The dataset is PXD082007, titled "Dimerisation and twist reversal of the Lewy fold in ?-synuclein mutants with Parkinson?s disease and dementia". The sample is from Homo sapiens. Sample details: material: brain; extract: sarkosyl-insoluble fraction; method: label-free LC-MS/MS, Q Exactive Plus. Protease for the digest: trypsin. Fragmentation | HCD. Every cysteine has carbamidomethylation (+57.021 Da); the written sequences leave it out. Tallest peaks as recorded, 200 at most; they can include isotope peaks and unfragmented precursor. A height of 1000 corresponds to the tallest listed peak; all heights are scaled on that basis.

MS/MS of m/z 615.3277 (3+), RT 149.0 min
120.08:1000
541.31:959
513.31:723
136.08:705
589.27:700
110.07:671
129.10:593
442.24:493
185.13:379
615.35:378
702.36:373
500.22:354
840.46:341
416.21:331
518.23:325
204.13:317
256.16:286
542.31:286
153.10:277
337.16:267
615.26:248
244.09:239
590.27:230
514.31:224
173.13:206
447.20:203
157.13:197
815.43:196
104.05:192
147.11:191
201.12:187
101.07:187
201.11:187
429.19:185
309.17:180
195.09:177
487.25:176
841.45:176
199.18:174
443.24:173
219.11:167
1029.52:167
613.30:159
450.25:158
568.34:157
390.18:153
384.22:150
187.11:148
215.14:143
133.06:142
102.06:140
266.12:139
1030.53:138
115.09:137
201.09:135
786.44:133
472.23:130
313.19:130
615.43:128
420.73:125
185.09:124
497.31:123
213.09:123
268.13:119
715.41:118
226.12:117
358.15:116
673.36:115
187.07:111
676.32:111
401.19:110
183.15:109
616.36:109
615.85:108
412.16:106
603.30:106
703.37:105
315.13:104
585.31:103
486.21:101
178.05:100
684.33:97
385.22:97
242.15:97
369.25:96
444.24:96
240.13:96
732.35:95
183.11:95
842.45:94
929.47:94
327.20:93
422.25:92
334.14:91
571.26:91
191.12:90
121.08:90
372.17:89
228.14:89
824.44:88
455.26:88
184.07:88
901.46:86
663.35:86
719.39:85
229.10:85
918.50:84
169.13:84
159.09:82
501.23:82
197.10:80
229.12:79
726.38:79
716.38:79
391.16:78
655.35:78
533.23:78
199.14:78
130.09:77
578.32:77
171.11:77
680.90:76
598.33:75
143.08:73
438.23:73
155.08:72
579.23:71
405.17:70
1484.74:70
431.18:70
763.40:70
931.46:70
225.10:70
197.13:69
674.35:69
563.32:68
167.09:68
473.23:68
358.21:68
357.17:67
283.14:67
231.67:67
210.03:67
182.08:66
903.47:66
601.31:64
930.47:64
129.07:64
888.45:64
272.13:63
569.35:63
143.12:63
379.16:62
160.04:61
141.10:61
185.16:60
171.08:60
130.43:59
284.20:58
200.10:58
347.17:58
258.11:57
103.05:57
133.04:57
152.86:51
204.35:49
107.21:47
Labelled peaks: 390.18 -> y(3) +HYA; 447.20 -> y(4) +G; 518.23 -> y(5) +A; 589.27 -> y(6) +A; 702.36 -> y(7) +I; 815.43 -> y(8) +L; 674.35 -> y(13)²⁺; 185.13 -> b(2) +IA; 256.16 -> b(3) +A; 369.25 -> b(4) +L; 497.31 -> b(5) +Q; 568.34 -> b(6) +A; 715.41 -> b(7) +F; 786.44 -> b(8) +A; 901.46 -> b(9) +D; 1029.52 -> b(10) +Q; 372.17 -> y(3)-H2O; 429.19 -> y(4)-H2O; 157.13 -> a(2); 200.10 -> AAG internal; 266.12 -> AGH internal; 313.19 -> ALQ internal; 315.13 -> ADQ internal; 334.14 -> FAD internal; 347.17 -> QAF internal; 357.17 -> DQL internal; 358.15 -> GHY internal; 384.22 -> AALQ internal; 405.17 -> AFAD internal; 101.07 -> imm. Q; 110.07 -> imm. H; 120.08 -> imm. F; 136.08 -> imm. Y; 121.08 -> imm. F+i; 569.35 -> b(6)+i; 590.27 -> y(6)+i; 703.37 -> y(7)+i; 1030.53 -> b(10)+i
Putative IDs: {"IAALQAFADQLIAAGHYA": "99%"}
Modifications: none
Theoretical neutral mass: 1842.9628 Da
Explained intensity: 32%
Backbone bonds with an ion: 14 of 17
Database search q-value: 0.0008
Source protein: Spectrin alpha chain, non-erythrocytic 1 (SPTAN1, Q13813)
Precursor neutral mass: 1842.961 Da
Peptide ends: one end was not made by the enzyme
Order not shown by the fragments: I1-A2, H16-A18